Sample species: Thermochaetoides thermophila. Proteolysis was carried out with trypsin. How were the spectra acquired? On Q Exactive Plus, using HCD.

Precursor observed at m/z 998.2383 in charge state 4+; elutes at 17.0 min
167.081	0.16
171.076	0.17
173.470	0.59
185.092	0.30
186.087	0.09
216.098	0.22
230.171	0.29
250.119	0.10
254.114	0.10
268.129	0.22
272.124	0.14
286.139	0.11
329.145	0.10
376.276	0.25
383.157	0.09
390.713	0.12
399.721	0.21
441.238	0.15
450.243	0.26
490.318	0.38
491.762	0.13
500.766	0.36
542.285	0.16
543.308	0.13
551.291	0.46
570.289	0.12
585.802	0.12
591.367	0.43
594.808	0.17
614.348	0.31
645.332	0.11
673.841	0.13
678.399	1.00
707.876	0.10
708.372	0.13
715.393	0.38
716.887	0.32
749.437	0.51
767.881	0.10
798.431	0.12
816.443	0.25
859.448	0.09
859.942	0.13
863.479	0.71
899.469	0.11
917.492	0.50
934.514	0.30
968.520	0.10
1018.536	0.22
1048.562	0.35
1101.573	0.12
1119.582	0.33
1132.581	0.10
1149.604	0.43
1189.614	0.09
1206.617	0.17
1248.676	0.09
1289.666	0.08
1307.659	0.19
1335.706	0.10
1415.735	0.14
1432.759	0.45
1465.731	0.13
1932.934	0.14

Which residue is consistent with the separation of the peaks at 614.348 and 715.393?
Measured gap 101.045 versus residue mass 101.048: a match to threonine (T).

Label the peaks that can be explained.
internal PS-H2O 167.081; internal PS 185.092; internal NA 186.087; internal TN 216.098; whole tag 230.171; internal PST-H2O 268.129; internal PST 286.139; y1 376.276; y2 490.318; b3 543.308; internal PSVTNA 570.289; y3 591.367; b4 614.348; y4 678.399; y12-H2O(2+) 707.876; y12-NH3(2+) 708.372; b5 715.393; y12(2+) 716.887; y5 749.437; b6-H2O 798.431; b6 816.443; y15(2+) 859.448; y15(2+) isotope 859.942; y6 863.479; b7-H2O 899.469; b7 917.492; y7 934.514; b8 1018.536; y8 1048.562; b9-H2O 1101.573; b9 1119.582; y9-NH3 1132.581; y9 1149.604; b10 1206.617; y10 1248.676; b11-H2O 1289.666; b11 1307.659; y11 1335.706; y12-NH3 1415.735; y12 1432.759; b13 1465.731

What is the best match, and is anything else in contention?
{"[+229.1629]-QNAATTTTTSTGTSTTSTNTDPSTPSVTNANASTNK[+229.1629]": "near certain"}

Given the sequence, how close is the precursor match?
That is an error of -2.8 ppm, since the calculated m/z is 998.2410.

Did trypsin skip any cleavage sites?
None were missed.